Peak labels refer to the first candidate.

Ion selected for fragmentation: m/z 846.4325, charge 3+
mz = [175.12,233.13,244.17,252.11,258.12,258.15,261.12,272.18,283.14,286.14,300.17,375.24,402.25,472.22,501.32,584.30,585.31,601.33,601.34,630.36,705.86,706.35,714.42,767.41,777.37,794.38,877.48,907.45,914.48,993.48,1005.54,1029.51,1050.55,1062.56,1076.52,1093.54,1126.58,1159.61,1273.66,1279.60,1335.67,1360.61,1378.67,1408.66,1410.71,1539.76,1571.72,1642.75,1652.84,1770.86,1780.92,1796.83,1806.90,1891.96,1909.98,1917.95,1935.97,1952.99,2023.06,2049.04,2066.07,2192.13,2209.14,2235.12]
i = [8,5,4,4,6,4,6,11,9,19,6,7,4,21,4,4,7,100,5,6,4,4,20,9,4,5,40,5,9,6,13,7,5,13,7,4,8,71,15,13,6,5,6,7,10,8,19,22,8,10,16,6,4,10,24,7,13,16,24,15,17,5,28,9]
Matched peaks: 175.12 [y1]; 375.24 [y3]; 601.33 [y5]; 714.42 [y6]; 877.48 [y7]; 1005.54 [y8]; 1062.56 [y9]; 1159.61 [y10]; 1273.66 [y11]; 1410.71 [y12]; 705.86 [y12 2+]; 1539.76 [y13]; 1652.84 [y14]; 1952.99 [y16]; 2066.07 [y17]; 1126.58 [y18 2+]; 286.14 [b3]; 472.22 [b4]; 585.31 [b5]; 1378.67 [b11]; 584.30 [y5-NH3]; 1806.90 [y15-NH3]; 1935.97 [y16-NH3]; 2049.04 [y17-NH3]; 2235.12 [y18-NH3]; 258.15 [a3]; 252.11 [HN internal]; 272.18 [IW-CO internal]; 283.14 [PGQ internal]; 300.17 [IW internal]
Match: DGIWIEK(carb)LEHNPGQYIPESLR
How sure: 90%
Molecular formula: C114H173N31O35 | Intensity explained: 61% | Bonds covered: 15 of 20 | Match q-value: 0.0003 | Observed mass: 2536.276 Da | Order not fixed by the main ion series: D1-I3, E6-K7, P17-E18, S19-L20

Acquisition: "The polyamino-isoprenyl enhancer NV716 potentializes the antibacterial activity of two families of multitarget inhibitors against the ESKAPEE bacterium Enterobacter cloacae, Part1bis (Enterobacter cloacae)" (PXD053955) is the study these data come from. Sample organism: Enterobacter cloacae. Conditions of this sample: strain: ATCC 23355; material: cell lysate; extract: streptavidin enrichment of click-labelled proteins. Protease used: trypsin. Data acquired on Q Exactive Plus. Fragment m/z values are singly charged equivalents where a charge could be assigned, and as recorded otherwise.